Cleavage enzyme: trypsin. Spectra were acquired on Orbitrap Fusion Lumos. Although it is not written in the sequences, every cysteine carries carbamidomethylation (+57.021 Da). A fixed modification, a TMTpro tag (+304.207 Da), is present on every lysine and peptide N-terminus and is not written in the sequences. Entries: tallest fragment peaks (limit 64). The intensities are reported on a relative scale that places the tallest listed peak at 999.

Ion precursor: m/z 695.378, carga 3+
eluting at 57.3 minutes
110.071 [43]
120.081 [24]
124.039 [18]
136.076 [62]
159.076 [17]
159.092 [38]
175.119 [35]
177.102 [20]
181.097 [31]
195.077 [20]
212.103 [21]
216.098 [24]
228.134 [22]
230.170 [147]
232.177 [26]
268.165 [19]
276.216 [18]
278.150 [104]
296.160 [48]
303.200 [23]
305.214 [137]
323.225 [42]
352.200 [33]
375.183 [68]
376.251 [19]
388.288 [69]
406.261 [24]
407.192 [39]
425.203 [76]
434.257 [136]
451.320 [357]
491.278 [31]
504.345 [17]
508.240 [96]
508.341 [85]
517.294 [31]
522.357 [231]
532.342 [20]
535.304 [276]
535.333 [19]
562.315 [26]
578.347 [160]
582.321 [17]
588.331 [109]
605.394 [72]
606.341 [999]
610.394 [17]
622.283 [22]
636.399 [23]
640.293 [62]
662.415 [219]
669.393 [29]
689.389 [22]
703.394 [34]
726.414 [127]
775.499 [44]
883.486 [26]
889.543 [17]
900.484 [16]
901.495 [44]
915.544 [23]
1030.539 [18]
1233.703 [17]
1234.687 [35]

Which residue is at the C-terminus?
Residue: lysine (K).

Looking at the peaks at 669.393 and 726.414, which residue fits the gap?
The gap is 57.021, which matches glycine (G), residue mass 57.021.

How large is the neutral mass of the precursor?
It is 2083.112 Da, since (m/z − 1.00728) × 3 gives that value.

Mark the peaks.
TN internal at 216.098 | NL internal at 228.134 | PPT-H2O internal at 278.150 | PPT internal at 296.160 | cleaved tag at 305.214 | a(1)+ at 406.261 | PPTE internal at 425.203 | b(1)+ at 434.257 | y(1)+ at 451.320 | y(2)-H2O+ at 504.345 | b(2)-H2O+ at 517.294 | y(2)+ at 522.357 | b(2)+ at 535.304 | a(3)+ at 578.347 | b(3)-H2O+ at 588.331 | y(3)-CH4SO+ at 605.394 | b(3)+ at 606.341 | PPTETN internal at 640.293 | y(4)-CH4SO+ at 662.415 | y(3)+ at 669.393 | b(4)+ at 703.394 | y(4)+ at 726.414 | y(5)-CH4SO+ at 775.499 | b(6)-H2O+ at 883.486 | y(6)-CH4SO+ at 889.543 | b(6)+ at 901.495 | b(7)+ at 1030.539

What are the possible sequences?
1. ETAPPTETNLGM(+15.99)AK (confidence 99%)

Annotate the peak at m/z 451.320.
It is y(1)+ at m/z 451.320: the last residue (K), charge 1+.